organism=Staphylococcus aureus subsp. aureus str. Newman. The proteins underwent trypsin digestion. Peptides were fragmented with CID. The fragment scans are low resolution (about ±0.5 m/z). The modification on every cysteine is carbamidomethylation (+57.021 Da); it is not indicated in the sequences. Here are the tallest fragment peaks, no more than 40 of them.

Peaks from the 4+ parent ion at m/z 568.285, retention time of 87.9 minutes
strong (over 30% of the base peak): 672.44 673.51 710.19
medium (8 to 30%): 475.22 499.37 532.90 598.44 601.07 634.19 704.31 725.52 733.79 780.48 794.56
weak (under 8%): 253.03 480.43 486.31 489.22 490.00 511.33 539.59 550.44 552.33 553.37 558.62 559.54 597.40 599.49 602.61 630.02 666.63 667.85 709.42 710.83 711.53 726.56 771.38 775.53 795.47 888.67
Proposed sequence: DHPDYADLEK[+8.0142]ETHLVISNR[+10.0083]
Conf.: high, 99%
Runners-up: none
Elemental formula: C85[13C]12H150N22[15N]6O34; Monoisotopic mass: 2269.1094 Da; Bonds covered: 5 of 18; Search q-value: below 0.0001; Precursor neutral mass: 2269.111 Da; Order not fixed by the main ion series: D1-H2, P3-L8, E9-H13, I16-R19
Interpreted peaks: {"b_2": 253.03, "b_12+++ or y_8++": 475.22, "y_4": 499.37, "y_5": 598.44, "y_5 isotope": 599.49, "y_11++": 672.44, "y_17+++": 673.51, "y_6": 711.53, "b_13++": 780.48}